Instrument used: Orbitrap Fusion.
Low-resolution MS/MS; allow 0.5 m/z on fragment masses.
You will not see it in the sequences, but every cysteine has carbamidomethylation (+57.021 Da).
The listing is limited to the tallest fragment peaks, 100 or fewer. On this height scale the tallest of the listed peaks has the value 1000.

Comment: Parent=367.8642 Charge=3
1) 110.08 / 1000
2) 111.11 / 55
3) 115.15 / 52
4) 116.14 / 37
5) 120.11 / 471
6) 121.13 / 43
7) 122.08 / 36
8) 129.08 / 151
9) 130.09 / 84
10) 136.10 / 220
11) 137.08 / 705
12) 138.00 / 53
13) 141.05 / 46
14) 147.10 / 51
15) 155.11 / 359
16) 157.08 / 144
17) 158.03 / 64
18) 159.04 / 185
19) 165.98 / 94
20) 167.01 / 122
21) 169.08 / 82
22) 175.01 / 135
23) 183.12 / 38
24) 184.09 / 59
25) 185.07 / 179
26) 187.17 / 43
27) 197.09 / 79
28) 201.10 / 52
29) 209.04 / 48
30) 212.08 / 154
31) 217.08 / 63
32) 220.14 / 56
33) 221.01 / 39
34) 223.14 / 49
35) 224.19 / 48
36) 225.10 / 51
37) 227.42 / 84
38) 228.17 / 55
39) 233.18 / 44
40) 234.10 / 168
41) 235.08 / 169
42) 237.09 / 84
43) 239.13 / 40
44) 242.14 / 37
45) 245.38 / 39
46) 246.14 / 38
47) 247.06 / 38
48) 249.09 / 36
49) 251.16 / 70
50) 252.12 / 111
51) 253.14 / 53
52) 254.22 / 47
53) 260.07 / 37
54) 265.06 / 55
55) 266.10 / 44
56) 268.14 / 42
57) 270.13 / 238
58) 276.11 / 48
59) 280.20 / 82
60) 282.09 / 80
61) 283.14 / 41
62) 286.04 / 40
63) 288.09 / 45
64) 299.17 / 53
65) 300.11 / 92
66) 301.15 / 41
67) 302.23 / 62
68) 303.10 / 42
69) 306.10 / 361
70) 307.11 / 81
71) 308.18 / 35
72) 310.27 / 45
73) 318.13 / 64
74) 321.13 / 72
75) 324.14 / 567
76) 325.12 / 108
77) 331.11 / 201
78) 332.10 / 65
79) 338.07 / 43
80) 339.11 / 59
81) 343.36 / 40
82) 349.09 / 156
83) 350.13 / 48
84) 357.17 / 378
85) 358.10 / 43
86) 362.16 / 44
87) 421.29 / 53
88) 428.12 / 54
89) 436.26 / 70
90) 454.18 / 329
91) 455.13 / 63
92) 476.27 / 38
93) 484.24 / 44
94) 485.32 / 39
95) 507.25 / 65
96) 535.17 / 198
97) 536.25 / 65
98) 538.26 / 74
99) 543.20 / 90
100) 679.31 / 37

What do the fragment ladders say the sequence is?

At charge 3+, a precursor m/z of 367.8642 gives a neutral mass of 1100.571 Da.

Stepping through the y ions from the C-terminus, beginning from water plus a proton (19.018):
y? 155.11: +136.09 = residues not identified by this step
y? 270.13: +115.02 = D
y? 357.17: +87.04 = S
y? 454.18: +97.01 = P
Going from the last y ion to the whole peptide (MH+): 647.40 = residues not identified by this step

b series read N-terminus first; origin at a proton (1.007):
b? 187.17: +186.16 = tentatively W, or A + D, or E + G, or S + V, order unknown
b? 324.14: +136.97 = H
b? 421.29: +97.15 = P
b? 535.17: +113.88 = N

Between the cleavages of b 535.17 and y 454.18, by the precursor mass: 113.24 = L/I

The steps fix <gap 186.16>HPNLPSD<gap 136.09>, where a mass stands for residues that they leave open. I and L are not distinguished.

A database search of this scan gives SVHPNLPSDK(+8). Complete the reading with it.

186.16: SV, 186.100 by calculation
136.09: K(+8), 136.109 by calculation
Its calculated mass is 1100.571 Da, and the precursor gives 1100.571.

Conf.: 99%
Peak annotations: imm. H = 110.08 | y1-H2O = 137.08 | y1 = 155.11 | a2 = 159.04 | b2-H2O = 169.08 | b2 = 187.17 | y2-H2O = 252.12 | y2 = 270.13 | y8+++ or b3-H2O = 306.10 | b3 = 324.14 | y3 = 357.17 | y3 M+1 = 358.10 | b4 = 421.29 | y4 = 454.18 | y4 M+1 = 455.13 | b5 = 535.17 | b5 M+1 = 536.25